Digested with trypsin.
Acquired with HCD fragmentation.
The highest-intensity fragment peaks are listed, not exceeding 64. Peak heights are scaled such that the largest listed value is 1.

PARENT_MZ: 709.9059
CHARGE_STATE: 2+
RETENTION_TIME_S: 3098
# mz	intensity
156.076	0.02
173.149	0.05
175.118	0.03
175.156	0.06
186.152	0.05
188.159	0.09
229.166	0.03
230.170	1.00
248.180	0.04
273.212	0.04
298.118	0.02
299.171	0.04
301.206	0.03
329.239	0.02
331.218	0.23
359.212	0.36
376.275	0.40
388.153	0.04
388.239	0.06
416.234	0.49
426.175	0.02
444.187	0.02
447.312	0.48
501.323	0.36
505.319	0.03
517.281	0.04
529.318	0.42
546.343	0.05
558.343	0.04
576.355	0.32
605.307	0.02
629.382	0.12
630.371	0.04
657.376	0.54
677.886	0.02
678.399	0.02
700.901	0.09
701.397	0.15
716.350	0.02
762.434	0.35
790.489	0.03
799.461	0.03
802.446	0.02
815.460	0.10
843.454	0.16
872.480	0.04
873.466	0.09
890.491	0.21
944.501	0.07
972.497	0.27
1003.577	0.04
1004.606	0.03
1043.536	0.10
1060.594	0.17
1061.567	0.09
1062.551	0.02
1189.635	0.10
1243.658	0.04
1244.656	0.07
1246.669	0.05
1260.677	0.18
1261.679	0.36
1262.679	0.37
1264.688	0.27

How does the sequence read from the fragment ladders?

A precursor at m/z 709.9059 with charge 2+ means a neutral mass of 1417.797 Da.

y series (read from the C-terminus; start 19.018, water plus a proton):
y1 376.275: +357.257 = K(+229.16)
y2 447.312: +71.037 = A
y3 576.355: +129.043 = E
y4 762.434: +186.079 = W
y5 890.491: +128.057 = Q
y6 1003.577: +113.086 = L/I
y7 1060.594: +57.017 = G
From the end of the y ladder to the whole peptide (MH+): 358.21 = E with the terminal +229.16

b series (read from the N-terminus; start 1.007, a proton):
b1 359.212: +358.205 = E with the terminal +229.16
b2 416.234: +57.022 = G
b3 529.318: +113.084 = L/I
b4 657.376: +128.058 = Q
b5 843.454: +186.078 = W
b6 972.497: +129.043 = E
b7 1043.536: +71.039 = A
From the last b ion to the whole peptide (MH+ - H2O): 357.26 = K(+229.16)

This spectrum was matched to [+229.1629]-EGIQWEAK[+229.1629], which has a computed mass of 1417.797 Da. The mass differences alone cannot distinguish L from I.

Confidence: very strong
Assigned peaks: cleaved tag (230.170), internal GIQ (299.171), a1 (331.218), b1 (359.212), y1 (376.275), a2 (388.239), b2 (416.234), internal QWE-H2O (426.175), internal QWE (444.187), y2 (447.312), a3 (501.323), b3 (529.318), y3-H2O (558.343), y3 (576.355), a4 (629.382), b4 (657.376), precursor-H2O²⁺ (700.901), precursor-NH3²⁺ (701.397), y4 (762.434), a5 (815.460), b5 (843.454), y5-H2O (872.480), y5-NH3 (873.466), y5 (890.491), a6 (944.501), b6 (972.497), y6 (1003.577), b7 (1043.536), y7 (1060.594)